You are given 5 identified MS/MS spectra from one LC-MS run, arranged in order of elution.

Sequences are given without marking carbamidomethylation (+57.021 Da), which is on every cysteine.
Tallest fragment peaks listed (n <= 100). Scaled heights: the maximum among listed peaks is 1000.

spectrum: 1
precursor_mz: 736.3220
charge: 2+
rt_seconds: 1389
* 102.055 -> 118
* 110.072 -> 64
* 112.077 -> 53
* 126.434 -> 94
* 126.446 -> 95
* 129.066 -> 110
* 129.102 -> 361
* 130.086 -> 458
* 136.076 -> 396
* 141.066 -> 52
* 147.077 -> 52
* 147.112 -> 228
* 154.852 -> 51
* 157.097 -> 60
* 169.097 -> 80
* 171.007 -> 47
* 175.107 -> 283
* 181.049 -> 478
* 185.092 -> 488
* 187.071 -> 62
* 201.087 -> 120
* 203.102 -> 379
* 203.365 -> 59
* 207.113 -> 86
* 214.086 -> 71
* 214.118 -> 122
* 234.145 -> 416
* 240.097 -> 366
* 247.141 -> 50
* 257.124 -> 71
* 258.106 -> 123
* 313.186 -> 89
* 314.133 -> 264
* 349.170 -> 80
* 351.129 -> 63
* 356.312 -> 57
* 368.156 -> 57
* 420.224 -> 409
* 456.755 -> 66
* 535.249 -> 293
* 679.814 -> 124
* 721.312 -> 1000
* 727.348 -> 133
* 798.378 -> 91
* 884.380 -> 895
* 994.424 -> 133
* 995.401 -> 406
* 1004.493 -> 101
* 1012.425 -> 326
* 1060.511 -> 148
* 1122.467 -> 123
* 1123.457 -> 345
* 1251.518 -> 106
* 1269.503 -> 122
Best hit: TTEQQYGEDWSK [0.99]
Precursor mass error: +2.1 ppm
Taxon: Sordaria macrospora
Measured neutral mass: 1470.629 Da
Peak identities: 102.055 imm E, 129.102 y1-18, 130.086 y1-17, 136.076 imm Y, 147.112 y1, 175.107 a2, 185.092 b2-18, 187.071 GE internal, 203.102 b2, 234.145 y2, 240.097 EQ-18 internal, 257.124 QQ internal, 258.106 EQ internal, 314.133 b3-18, 420.224 y3, 535.249 y4, 721.312 y6, 884.380 y7, 994.424 y8-18, 995.401 y8-17, 1012.425 y8, 1122.467 y9-18, 1123.457 y9-17, 1251.518 y10-18

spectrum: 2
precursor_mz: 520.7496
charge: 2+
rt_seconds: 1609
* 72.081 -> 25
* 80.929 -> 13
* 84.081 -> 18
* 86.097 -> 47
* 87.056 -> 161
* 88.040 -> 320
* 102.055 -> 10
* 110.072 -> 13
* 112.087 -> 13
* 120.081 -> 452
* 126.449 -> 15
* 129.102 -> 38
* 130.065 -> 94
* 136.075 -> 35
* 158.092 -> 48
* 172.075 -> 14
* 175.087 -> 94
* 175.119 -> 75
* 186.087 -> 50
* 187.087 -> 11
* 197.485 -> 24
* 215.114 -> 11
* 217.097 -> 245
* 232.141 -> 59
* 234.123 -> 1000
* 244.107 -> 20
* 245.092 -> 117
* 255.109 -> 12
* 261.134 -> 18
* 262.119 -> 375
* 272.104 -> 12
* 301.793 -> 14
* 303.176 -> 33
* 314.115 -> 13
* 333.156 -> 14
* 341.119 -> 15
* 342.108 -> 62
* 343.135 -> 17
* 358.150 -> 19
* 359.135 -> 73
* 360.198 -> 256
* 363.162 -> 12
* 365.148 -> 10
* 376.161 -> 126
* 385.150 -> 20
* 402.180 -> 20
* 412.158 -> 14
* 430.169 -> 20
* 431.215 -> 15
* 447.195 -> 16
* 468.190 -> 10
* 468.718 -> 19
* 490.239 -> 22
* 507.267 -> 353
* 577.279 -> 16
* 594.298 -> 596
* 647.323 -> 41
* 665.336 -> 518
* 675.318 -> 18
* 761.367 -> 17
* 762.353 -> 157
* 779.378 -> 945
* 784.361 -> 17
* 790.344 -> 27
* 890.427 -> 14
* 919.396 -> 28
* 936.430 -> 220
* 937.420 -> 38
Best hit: NFNASFGAGR [0.99]
Precursor mass error: +1.1 ppm
Taxon: Sordaria macrospora
Measured neutral mass: 1039.485 Da
Peak identities: 87.056 a1, 112.087 imm R-17, 120.081 imm F, 158.092 y1-17, 175.119 y1, 186.087 NA internal, 215.114 y2-17, 232.141 y2, 234.123 a2, 244.107 b2-18, 245.092 b2-17, 262.119 b2, 303.176 y3, 333.156 FNA internal, 358.150 b3-18, 359.135 b3-17, 360.198 y4, 376.161 b3, 430.169 b4-17, 447.195 b4, 490.239 y5-17, 507.267 y5, 594.298 y6, 647.323 y7-18, 665.336 y7, 761.367 y8-18, 762.353 y8-17, 779.378 y8

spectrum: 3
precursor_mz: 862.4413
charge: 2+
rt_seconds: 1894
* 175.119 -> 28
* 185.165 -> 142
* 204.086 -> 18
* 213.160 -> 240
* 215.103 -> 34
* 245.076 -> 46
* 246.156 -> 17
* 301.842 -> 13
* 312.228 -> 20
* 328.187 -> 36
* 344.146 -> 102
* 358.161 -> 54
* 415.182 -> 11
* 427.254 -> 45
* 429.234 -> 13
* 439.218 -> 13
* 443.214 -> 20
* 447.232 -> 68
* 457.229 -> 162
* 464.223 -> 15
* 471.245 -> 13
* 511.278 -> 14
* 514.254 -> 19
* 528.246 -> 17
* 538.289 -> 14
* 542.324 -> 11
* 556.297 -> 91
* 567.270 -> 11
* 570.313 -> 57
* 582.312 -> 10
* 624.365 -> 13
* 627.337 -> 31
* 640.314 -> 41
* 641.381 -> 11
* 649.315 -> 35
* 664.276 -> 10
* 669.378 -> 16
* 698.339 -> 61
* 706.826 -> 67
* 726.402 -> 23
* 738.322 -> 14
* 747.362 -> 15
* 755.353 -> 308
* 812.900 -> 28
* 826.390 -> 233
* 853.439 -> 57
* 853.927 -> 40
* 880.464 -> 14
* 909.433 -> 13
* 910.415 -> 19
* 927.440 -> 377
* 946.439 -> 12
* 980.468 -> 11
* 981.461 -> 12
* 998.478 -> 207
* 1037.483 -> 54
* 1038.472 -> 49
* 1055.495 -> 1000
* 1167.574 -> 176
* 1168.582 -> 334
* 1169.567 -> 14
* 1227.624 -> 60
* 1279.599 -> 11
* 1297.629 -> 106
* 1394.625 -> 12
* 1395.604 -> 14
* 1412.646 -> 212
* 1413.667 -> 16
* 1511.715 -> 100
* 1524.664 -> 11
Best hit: VLVDELGATAGNHSNAR [0.99]
Precursor mass error: +1.8 ppm
Taxon: Sordaria macrospora
Measured neutral mass: 1722.868 Da
Peak identities: 175.119 y1, 185.165 a2, 213.160 b2, 215.103 VD internal, 245.076 DE internal, 246.156 y2, 312.228 b3, 328.187 LVD internal, 344.146 VDE internal, 358.161 DEL internal, 415.182 DELG internal, 427.254 b4, 447.232 y4, 457.229 LVDE internal, 464.223 y9(2+), 528.246 y11(2+), 538.289 b5-18, 556.297 b5, 567.270 y5-17, 640.314 y13-18(2+), 641.381 a6, 649.315 y13(2+), 669.378 b6, 698.339 y6, 706.826 y14(2+), 726.402 b7, 738.322 y7-17, 747.362 y15-18(2+), 755.353 y7, 812.900 y16(2+), 826.390 y8, 853.439 p-18(2+), 853.927 p-17(2+), 909.433 y9-18, 910.415 y9-17, 927.440 y9, 980.468 y10-18, 998.478 y10, 1037.483 y11-18, 1038.472 y11-17, 1055.495 y11, 1168.582 y12, 1279.599 y13-18, 1297.629 y13, 1394.625 y14-18, 1412.646 y14, 1511.715 y15

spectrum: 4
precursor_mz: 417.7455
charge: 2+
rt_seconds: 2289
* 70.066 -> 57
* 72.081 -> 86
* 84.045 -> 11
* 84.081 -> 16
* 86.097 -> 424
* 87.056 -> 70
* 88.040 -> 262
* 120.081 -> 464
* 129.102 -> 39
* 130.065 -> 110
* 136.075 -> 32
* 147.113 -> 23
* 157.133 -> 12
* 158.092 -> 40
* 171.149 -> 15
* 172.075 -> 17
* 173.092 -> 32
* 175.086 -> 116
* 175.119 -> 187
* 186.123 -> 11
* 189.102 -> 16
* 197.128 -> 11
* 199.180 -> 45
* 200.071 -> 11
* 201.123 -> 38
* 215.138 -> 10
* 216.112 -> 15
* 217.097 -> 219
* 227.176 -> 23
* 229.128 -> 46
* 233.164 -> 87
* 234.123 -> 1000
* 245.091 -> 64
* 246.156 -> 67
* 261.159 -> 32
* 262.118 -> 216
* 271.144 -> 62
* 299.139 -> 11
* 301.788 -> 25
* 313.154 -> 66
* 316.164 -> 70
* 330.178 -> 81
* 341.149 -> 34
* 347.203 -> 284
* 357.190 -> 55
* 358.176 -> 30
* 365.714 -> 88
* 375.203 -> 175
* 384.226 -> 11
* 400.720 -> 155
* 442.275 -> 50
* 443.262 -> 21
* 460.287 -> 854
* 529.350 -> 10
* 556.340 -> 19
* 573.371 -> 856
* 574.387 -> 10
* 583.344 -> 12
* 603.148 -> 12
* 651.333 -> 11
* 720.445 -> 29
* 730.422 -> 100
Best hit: NFLLTAR [0.99]
Precursor mass error: +0.6 ppm
Taxon: Sordaria macrospora
Measured neutral mass: 833.476 Da
Peak identities: 86.097 imm L/I, 87.056 a1, 120.081 imm F, 158.092 y1-17, 173.092 TA internal, 175.119 y1, 197.128 LT-18 internal, 199.180 LL-28 internal, 215.138 LT internal, 227.176 LL internal, 229.128 y2-17, 233.164 FL-28 internal, 234.123 a2, 245.091 b2-17, 246.156 y2, 261.159 FL internal, 262.118 b2, 330.178 y3-17, 347.203 y3, 357.190 b3-18, 358.176 b3-17, 375.203 b3, 442.275 y4-18, 443.262 y4-17, 460.287 y4, 556.340 y5-17, 573.371 y5, 720.445 y6

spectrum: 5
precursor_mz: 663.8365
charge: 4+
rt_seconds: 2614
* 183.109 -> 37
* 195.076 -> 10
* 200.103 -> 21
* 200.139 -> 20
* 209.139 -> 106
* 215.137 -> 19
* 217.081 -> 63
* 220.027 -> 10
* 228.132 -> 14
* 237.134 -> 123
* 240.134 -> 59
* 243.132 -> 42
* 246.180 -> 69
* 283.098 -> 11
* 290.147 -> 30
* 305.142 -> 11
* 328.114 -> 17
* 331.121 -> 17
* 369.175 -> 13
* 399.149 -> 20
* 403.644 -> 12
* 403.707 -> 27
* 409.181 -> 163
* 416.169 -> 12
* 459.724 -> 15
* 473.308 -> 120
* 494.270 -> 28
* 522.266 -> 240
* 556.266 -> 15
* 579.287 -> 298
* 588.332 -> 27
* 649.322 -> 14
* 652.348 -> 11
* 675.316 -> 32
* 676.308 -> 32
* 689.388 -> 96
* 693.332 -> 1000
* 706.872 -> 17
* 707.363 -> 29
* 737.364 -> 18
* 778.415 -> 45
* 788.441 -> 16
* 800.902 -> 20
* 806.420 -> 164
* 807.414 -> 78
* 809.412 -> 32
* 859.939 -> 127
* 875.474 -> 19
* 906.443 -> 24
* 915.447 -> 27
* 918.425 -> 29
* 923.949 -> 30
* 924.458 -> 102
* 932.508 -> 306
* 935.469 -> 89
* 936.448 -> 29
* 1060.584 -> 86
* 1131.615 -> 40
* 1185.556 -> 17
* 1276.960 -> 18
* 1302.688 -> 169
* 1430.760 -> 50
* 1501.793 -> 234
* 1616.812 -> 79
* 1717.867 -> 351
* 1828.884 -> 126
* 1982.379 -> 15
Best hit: HVGDLGNLETDAQGNAKGSVTDNLVK [0.99]
Precursor mass error: +0.7 ppm
Taxon: Sordaria macrospora
Measured neutral mass: 2651.317 Da
Peak identities: 200.103 AQ internal, 200.139 AK internal, 209.139 a2, 215.137 LE-28 internal, 217.081 TD internal, 228.132 NL internal, 237.134 b2, 243.132 LE internal, 246.180 y2, 290.147 b6(2+), 331.121 TDN internal, 403.707 b8(2+), 409.181 b4, 459.724 b9-17(2+), 473.308 y4, 494.270 a5, 522.266 b5, 579.287 b6, 588.332 y5, 675.316 b7-18, 676.308 b7-17, 689.388 y6, 693.332 b7, 706.872 y14-18(2+), 707.363 y14-17(2+), 778.415 a8, 788.441 y7, 806.420 b8, 875.474 y8, 915.447 y18-17(2+), 918.425 b9-17, 923.949 y18(2+), 932.508 y9, 935.469 b9, 1060.584 y10, 1131.615 y11, 1302.688 y13, 1430.760 y14, 1501.793 y15, 1616.812 y16, 1717.867 y17, 1828.884 y18-18

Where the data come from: The origin of the sample is Sordaria macrospora. Sample conditions: strain: R19027 (wild type); genotype: wild type; genome: PRJNA391581; material: mycelium; time: 7 days; medium: BMM liquid medium; method: trypsin digestion, pH 8. Proteins were subjected to digestion with trypsin.